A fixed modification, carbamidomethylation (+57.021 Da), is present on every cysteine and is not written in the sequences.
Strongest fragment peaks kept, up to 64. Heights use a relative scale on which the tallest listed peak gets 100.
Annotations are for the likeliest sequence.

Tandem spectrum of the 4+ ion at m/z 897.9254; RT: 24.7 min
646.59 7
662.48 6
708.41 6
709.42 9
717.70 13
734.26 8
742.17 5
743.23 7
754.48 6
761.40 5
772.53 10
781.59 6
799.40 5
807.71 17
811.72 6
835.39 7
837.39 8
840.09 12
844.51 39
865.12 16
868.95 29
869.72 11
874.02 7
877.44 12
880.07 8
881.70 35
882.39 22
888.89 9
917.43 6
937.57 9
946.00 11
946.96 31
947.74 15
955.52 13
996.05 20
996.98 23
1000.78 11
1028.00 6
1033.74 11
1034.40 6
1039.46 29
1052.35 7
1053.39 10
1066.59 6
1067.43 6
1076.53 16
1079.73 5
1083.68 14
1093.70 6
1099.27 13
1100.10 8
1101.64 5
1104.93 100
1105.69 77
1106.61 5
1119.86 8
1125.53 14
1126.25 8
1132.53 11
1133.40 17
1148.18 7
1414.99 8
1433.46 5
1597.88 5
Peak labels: 662.48 [b11^2+], 761.40 [y6], 946.96 [y17^2+], 955.52 [y25^3+], 996.98 [y18^2+], 1039.46 [y27^3+], 1053.39 [y19^2+], 1079.73 [b9], 1133.40 [y20^2+], 1414.99 [b25^2+]
First choice: DVMQNHLLQMLCLVAMEKPASTN(+0.98)SDDVRDEK [40%] / DVMQN(+0.98)HLLQMLCLVAMEKPASTNSDDVRDEK [10%] / DVMQ(+0.98)NHLLQMLCLVAMEKPASTNSDDVRDEK [10%] / DVMQNHLLQ(+0.98)MLCLVAMEKPASTNSDDVRDEK [10%]
Localization is not certain.
Precursor neutral mass: 3587.672 Da

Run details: The sample was obtained from Homo sapiens. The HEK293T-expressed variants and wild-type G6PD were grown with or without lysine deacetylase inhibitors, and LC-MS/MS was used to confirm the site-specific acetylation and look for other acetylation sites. Sample conditions: strain: HEK293T; material: Flag-immunopurified G6PD from cells; genotype: G6PD site-specific acetyl-lysine K408; extract: in-gel trypsin digest of G6PD band. Enzyme: trypsin. MS2 spectra: CID, acquired on LTQ Orbitrap. Fragment masses are of low resolution, good to about 0.5 m/z.